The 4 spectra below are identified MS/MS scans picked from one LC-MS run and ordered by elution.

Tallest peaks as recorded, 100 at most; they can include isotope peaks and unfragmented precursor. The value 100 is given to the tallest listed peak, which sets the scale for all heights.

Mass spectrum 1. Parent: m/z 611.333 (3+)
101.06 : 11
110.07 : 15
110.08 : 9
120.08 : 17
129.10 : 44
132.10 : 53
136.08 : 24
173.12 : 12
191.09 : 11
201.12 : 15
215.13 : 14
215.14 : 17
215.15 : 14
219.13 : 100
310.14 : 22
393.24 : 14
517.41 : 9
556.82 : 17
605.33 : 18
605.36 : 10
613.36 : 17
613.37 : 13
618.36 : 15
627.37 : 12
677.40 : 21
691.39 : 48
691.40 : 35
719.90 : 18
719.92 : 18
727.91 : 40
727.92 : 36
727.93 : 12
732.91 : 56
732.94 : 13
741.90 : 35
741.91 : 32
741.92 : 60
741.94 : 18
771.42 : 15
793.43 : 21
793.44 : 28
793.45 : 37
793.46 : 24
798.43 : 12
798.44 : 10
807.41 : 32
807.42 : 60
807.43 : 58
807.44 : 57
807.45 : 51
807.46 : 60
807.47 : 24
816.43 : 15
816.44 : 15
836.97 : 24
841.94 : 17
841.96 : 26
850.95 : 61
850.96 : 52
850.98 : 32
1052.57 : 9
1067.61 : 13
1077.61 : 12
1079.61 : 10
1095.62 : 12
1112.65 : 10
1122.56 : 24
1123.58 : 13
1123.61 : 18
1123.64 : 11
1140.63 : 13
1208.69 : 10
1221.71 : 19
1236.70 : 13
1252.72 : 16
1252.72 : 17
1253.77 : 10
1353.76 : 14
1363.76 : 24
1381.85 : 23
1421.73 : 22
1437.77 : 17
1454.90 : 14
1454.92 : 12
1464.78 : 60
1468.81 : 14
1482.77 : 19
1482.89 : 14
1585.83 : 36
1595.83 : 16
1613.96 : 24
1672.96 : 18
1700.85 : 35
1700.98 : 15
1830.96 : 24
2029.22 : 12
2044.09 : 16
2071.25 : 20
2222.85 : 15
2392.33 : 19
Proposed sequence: EIQPFRRAAAIQTMSL
Posterior probability: 90%
Monoisotopic mass: 1830.9774 Da; Share of listed intensity explained: 31%; Residues the ladder does not order: E1-R6, R7-A10
Assignments:
132.10	y(1)
219.13	y(2)
771.42	b(6)
1140.63	b(10)
627.37	b(11)++
691.39	b(12)++
741.91	b(13)++
807.43	b(14)++
1700.85	b(15)
850.95	b(15)++
201.12	y(2)-H2O
816.43	y(8)-H2O
1052.57	b(9)-NH3
1123.61	b(10)-NH3
1236.70	b(11)-NH3
618.36	b(11)-H2O++
1363.76	b(12)-H2O
1464.78	b(13)-H2O
732.91	b(13)-H2O++
1595.83	b(14)-H2O
798.43	b(14)-H2O++
841.94	b(15)-H2O++
215.14	a(2)
605.33	precursor-H2O+++
120.08	imm(F)

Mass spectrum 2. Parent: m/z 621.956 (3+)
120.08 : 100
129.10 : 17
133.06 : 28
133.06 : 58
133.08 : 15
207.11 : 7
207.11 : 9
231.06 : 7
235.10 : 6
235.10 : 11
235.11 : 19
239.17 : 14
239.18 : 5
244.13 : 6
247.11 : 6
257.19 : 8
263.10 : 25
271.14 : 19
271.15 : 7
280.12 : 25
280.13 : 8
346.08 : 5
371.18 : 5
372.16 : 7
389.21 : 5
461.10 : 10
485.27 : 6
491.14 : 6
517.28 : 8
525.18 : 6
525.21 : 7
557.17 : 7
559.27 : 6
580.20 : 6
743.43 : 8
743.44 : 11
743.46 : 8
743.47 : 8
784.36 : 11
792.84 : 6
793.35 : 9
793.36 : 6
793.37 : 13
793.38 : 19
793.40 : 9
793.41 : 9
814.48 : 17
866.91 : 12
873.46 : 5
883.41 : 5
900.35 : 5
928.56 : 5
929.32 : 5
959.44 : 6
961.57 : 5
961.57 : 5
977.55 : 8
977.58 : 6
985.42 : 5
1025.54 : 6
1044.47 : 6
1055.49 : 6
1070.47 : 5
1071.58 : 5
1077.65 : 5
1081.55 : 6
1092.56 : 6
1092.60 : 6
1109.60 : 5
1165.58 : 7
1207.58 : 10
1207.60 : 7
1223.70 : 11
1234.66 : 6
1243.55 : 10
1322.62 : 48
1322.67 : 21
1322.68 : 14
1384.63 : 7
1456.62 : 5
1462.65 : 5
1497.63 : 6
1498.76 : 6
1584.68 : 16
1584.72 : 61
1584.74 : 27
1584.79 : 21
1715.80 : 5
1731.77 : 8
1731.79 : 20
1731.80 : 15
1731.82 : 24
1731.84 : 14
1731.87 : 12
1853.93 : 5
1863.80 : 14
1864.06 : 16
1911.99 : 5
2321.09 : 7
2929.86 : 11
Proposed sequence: KEMKLLAYDDDFDFN
Posterior probability: 99%
Monoisotopic mass: 1862.8397 Da; Share of listed intensity explained: 35%; Residues the ladder does not order: K1-K4, F12-D13
Assignments:
133.06	y(1)
280.13	y(2)
517.28	b(4)
743.44	b(6)
814.48	b(7)
977.55	b(8)
1092.56	b(9)
1207.60	b(10)
1322.62	b(11)
1584.72	b(13)
792.84	b(13)++
1731.79	b(14)
263.10	y(2)-NH3
525.21	y(4)-NH3
371.18	b(3)-H2O
372.16	b(3)-NH3
784.36	b(13)-NH3++
120.08	imm(F)
793.35	b(13)++ isotope

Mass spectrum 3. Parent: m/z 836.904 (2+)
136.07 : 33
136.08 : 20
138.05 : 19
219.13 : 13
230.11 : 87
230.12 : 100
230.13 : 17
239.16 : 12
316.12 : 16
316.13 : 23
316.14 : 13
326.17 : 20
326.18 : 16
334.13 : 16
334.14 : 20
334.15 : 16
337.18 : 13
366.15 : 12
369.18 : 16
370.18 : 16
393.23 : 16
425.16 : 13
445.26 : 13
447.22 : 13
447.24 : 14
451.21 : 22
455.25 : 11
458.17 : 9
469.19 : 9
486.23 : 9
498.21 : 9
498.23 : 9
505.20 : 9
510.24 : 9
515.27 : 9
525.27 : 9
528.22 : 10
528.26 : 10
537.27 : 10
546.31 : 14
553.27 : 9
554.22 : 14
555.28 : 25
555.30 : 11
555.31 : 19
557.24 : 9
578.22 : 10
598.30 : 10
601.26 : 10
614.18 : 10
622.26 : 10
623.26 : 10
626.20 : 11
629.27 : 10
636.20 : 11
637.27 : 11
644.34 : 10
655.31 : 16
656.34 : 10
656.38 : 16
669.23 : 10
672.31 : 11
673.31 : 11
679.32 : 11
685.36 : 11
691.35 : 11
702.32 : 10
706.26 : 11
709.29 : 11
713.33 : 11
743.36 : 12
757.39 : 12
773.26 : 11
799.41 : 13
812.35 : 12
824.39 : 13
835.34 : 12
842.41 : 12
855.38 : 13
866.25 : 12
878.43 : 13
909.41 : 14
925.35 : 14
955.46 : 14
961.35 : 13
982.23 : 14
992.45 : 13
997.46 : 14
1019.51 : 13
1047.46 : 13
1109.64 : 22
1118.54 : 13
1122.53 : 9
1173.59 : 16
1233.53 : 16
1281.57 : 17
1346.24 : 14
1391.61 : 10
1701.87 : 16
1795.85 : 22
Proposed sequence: TTMIVQWEEPVEPN
Posterior probability: 90%
Monoisotopic mass: 1671.7814 Da; Share of listed intensity explained: 16%; Residues the ladder does not order: T1-M3, Q6-E9, P10-E12, P13-N14
Assignments:
230.12	y(2)
555.28	y(5)
334.14	b(3)
447.22	b(4)
546.31	b(5)
1118.54	b(9)
537.27	y(5)-H2O
316.13	b(3)-H2O
656.34	b(6)-H2O
842.41	b(7)-H2O

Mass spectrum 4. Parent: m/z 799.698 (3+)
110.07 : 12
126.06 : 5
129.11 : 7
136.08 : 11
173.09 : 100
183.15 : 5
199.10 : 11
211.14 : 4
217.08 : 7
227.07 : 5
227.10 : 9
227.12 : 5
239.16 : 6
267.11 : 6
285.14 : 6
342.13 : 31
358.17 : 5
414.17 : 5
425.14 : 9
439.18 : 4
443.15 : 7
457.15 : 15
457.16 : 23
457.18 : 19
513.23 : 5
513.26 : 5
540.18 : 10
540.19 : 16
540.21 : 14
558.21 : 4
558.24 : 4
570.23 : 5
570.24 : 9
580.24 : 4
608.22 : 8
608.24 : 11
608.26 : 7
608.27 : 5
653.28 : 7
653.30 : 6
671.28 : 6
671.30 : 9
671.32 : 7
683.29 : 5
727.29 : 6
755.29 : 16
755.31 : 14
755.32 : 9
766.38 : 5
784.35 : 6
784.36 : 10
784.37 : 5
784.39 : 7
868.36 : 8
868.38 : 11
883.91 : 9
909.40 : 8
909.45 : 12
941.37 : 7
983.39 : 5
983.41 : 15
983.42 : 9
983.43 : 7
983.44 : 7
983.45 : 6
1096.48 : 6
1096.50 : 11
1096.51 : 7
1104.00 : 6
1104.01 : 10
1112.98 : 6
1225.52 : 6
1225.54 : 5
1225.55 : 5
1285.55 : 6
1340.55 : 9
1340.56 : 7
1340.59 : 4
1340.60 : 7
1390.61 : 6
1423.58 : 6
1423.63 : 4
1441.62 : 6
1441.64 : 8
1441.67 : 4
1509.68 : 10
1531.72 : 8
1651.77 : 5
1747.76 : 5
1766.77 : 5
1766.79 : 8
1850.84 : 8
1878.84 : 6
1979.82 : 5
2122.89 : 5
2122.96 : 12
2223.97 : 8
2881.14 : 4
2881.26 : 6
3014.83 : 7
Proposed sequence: LPEDDTIPDEEHFIDIEDTPG
Posterior probability: 90%
Monoisotopic mass: 2396.0543 Da; Share of listed intensity explained: 30%; Residues the ladder does not order: L1-P2, E3-D5, P8-I14, I16-T19, P20-G21
Assignments:
173.09	y(2)
211.14	b(2)
570.24	b(5)
671.28	b(6)
784.37	b(7)
1651.77	b(14)
1766.77	b(15)
883.91	b(15)++
1112.98	b(19)++
653.28	b(6)-H2O
766.38	b(7)-H2O
1104.00	b(19)-H2O++
183.15	a(2)
342.13	internal PED
414.17	internal EHF
457.15	internal PEDD
608.24	internal PDEEH
755.29	internal PDEEHF
110.07	imm(H)

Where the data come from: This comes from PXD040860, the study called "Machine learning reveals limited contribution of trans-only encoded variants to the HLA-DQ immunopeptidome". The sample material stems from Homo sapiens. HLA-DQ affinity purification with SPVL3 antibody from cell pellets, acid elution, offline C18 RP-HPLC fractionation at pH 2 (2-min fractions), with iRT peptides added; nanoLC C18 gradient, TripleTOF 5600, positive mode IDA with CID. Recorded for this sample: run type: fraction series; strain: IHW09004; material: HLA-homozygous B lymphoblastoid cells; medium: RPMI with 15% fetal bovine serum and sodium pyruvate; extract: HLA-DQ-bound peptides (SPVL3 antibody affinity eluate); fraction: RP-HPLC fraction 23. Protease treatment was omitted before the peptides were measured. The spectra were recorded on TripleTOF 5600.